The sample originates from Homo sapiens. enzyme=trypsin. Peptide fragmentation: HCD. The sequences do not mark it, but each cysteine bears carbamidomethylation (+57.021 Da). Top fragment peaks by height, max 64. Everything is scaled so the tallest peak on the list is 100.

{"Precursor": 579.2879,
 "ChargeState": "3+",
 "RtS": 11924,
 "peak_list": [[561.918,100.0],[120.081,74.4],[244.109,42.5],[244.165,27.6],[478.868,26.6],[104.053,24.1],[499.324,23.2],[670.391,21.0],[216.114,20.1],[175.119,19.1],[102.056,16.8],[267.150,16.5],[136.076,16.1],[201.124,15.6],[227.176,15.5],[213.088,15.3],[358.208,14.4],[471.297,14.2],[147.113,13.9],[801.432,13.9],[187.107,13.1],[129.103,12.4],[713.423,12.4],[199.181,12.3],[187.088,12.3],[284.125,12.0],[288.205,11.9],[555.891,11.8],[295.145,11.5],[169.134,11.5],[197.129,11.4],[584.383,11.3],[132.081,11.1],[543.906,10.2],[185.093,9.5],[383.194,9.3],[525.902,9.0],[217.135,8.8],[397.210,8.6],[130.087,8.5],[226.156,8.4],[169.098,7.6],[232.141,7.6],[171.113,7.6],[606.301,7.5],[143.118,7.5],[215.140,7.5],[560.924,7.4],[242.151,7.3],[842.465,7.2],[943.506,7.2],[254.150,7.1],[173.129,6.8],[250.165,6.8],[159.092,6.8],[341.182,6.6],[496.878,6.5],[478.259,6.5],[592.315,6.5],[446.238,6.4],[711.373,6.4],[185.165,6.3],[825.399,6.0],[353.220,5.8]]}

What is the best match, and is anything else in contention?
GWFPSSMTEEILNPK
Probability: 99%

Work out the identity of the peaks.
102.056,immonium E
104.053,immonium M
120.081,immonium F
129.103,y1-H2O
130.087,y1-NH3
147.113,y1
159.092,immonium W
216.114,a2
226.156,y2-H2O
244.109,b2
244.165,y2
341.182,y3-NH3
358.208,y3
471.297,y4
584.383,y5
713.423,y6
842.465,y7
943.506,y8

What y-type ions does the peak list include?
y1, y2, y3, y4, y5, y6, y7 and y8.

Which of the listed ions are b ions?
b2.

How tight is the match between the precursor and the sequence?
Theory gives m/z 579.2835; the error is then +7.6 ppm.

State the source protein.
Ephexin-1 (NGEF, Q8N5V2), residues 661 to 675.